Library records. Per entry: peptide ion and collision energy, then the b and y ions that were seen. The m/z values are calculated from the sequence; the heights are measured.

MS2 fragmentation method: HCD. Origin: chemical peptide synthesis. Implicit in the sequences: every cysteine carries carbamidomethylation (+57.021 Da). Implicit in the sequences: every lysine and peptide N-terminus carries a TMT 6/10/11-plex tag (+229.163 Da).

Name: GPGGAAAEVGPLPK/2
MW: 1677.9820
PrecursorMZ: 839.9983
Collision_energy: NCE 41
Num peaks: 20
287.192 210 b(1)
376.276 260 y(1)
384.244 20 b(2)
441.266 70 b(3)
473.328 999 y(2)
498.287 140 b(4)
569.324 200 b(5)
586.413 10 y(3)
640.362 270 b(6)
683.465 80 y(4)
711.399 230 b(7)
740.487 170 y(5)
840.441 470 b(8)
939.510 110 b(9)
968.598 20 y(7)
996.531 160 b(10)
1039.635 10 y(8)
1093.584 20 b(11)
1110.672 10 y(9)
1206.668 40 b(12)

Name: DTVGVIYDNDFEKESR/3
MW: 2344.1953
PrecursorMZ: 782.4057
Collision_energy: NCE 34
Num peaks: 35
175.119 440 y(1)
262.151 719 y(2)
345.197 390 b(1)
374.729 270 y(4)++
391.194 50 y(3)
439.251 40 y(5)++
446.245 270 b(2)
512.785 999 y(6)++
545.313 210 b(3)
570.298 50 y(7)++
602.335 410 b(4)
627.320 839 y(8)++
684.833 40 y(9)++
701.403 569 b(5)
748.451 50 y(4)
766.365 70 y(10)++
814.487 270 b(6)
822.907 50 y(11)++
872.441 10 y(12)++
877.494 20 y(5)
900.952 60 y(13)++
950.486 30 y(14)++
977.551 40 b(7)
978.012 20 b(13)++
1001.010 40 y(15)++
1024.562 40 y(6)
1042.533 60 b(14)++
1086.049 70 b(15)++
1092.578 190 b(8)
1139.589 10 y(7)
1206.620 10 b(9)
1253.632 20 y(8)
1321.647 50 b(10)
1368.659 20 y(9)
1531.723 10 y(10)

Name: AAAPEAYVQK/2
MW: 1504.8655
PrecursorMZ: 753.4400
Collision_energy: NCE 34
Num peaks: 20
301.207 490 b(1)
372.244 909 b(2)
376.276 390 y(1)
443.282 999 b(3)
504.334 400 y(2)
532.303 30 y(7)++
540.334 20 b(4)
567.821 10 y(8)++
603.403 220 y(3)
669.377 170 b(5)
740.414 200 b(6)
766.466 130 y(4)
837.503 140 y(5)
903.477 150 b(7)
966.546 30 y(6)
1002.546 80 b(8)
1063.599 340 y(7)
1130.604 40 b(9)
1134.636 80 y(8)
1205.673 70 y(9)

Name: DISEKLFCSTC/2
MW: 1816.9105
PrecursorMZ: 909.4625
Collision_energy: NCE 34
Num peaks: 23
179.048 330 y(1)
280.096 230 y(2)
345.197 999 b(1)
367.128 50 y(3)
458.281 330 b(2)
516.310 589 b(5)++
527.159 70 y(4)
545.313 190 b(3)
572.853 659 b(6)++
646.387 699 b(7)++
674.227 30 y(5)
674.356 300 b(4)
726.402 569 b(8)++
769.918 410 b(9)++
787.311 10 y(6)
820.442 280 b(10)++
1031.614 150 b(5)
1144.569 100 y(7)
1273.612 40 y(8)
1291.766 70 b(7)
1360.644 120 y(9)
1451.797 20 b(8)
1473.728 80 y(10)

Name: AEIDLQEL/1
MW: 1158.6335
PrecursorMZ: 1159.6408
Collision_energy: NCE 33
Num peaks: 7
301.207 120 b(1)
430.250 420 b(2)
543.334 200 b(3)
658.361 999 b(4)
771.445 280 b(5)
899.504 300 b(6)
1028.546 190 b(7)

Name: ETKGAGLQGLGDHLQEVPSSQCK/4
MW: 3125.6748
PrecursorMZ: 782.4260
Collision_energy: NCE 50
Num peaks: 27
359.213 300 b(1)
376.276 470 y(1)
409.263 70 b(3)++
437.774 130 b(4)++
460.260 90 b(2)
473.292 240 b(5)++
501.803 999 b(6)++
536.306 400 y(2)
558.345 639 b(7)++
574.990 70 b(13)+++
622.374 749 b(8)++
650.885 929 b(9)++
664.365 110 y(3)
698.385 30 b(16)+++
707.427 150 b(10)++
735.938 160 b(11)++
751.397 220 y(4)
793.451 799 b(12)++
817.518 80 b(3)
838.429 210 y(5)
874.540 70 b(4)
935.482 410 y(6)
945.577 100 b(5)
1002.598 160 b(6)
1115.682 100 b(7)
1243.741 60 b(8)
1300.763 20 b(9)

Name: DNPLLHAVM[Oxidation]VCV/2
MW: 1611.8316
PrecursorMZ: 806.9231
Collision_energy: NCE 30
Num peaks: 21
278.117 250 y(2)
345.197 110 b(1)
377.185 60 y(3)
459.240 110 b(2)
460.264 559 b(6)++
495.782 789 b(7)++
524.221 60 y(4)
545.316 579 b(8)++
556.293 30 b(3)
618.834 999 b(9)++
623.289 20 y(5)
668.368 330 b(10)++
669.377 330 b(4)
748.384 110 b(11)++
782.461 500 b(5)
831.385 60 y(7)
919.520 200 b(6)
944.469 10 y(8)
990.557 130 b(7)
1089.625 110 b(8)
1236.661 20 b(9)

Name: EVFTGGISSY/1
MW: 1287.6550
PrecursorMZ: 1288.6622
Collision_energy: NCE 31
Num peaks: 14
182.081 10 y(1)
269.113 10 y(2)
356.145 20 y(3)
359.213 729 b(1)
458.281 859 b(2)
605.350 859 b(3)
684.320 20 y(7)
706.397 539 b(4)
763.419 330 b(5)
820.440 999 b(6)
831.388 20 y(8)
933.524 579 b(7)
1020.556 280 b(8)
1107.588 120 b(9)

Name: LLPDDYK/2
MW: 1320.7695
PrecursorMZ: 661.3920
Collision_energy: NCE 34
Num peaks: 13
343.254 999 b(1)
376.276 140 y(1)
433.727 70 y(5)++
456.338 919 b(2)
490.269 40 y(6)++
539.339 559 y(2)
654.366 190 y(3)
668.418 130 b(4)
769.393 30 y(4)
783.445 190 b(5)
866.446 450 y(5)
946.508 10 b(6)
979.530 130 y(6)

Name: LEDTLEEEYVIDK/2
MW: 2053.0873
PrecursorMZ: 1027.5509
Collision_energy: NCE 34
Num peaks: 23
343.254 210 b(1)
376.276 999 y(1)
472.297 170 b(2)
491.303 250 y(2)
587.324 470 b(3)
604.387 220 y(3)
688.371 120 b(4)
703.455 90 y(4)
801.456 90 b(5)
866.518 80 y(5)
930.498 110 b(6)
995.561 50 y(6)
1059.541 70 b(7)
1124.604 50 y(7)
1188.583 100 b(8)
1253.646 30 y(8)
1351.647 60 b(9)
1366.730 20 y(9)
1450.715 40 b(10)
1467.778 40 y(10)
1563.799 10 b(11)
1582.805 10 y(11)
1678.826 20 b(12)

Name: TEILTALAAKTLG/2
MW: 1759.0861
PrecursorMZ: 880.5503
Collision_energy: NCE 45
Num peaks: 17
331.218 310 b(1)
460.260 999 b(2)
573.345 430 b(3)
647.429 70 y(4)
686.429 250 b(4)
718.466 60 y(5)
735.968 10 b(10)++
786.492 30 b(11)++
787.476 220 b(5)
789.503 70 y(6)
858.513 160 b(6)
902.587 20 y(7)
971.597 80 b(7)
973.624 30 y(8)
1042.635 40 b(8)
1074.672 10 y(9)
1113.672 10 b(9)

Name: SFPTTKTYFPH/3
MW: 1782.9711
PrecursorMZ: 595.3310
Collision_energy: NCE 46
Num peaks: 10
156.077 999 y(1)
253.130 330 y(2)
317.202 370 b(1)
464.271 569 b(2)
560.842 250 b(6)++
611.366 240 b(7)++
662.371 70 b(4)
692.897 70 b(8)++
763.419 40 b(5)
766.432 20 b(9)++

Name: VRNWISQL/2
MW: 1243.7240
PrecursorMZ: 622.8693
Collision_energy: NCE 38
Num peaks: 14
132.102 146 y(1)
260.160 122 y(2)
329.239 122 b(1)
347.193 171 y(3)
393.235 634 b(4)++
449.777 536 b(5)++
485.340 73 b(2)
493.293 682 b(6)++
557.322 999 b(7)++
599.383 146 b(3)
785.462 341 b(4)
898.546 341 b(5)
916.500 73 y(7)
985.578 292 b(6)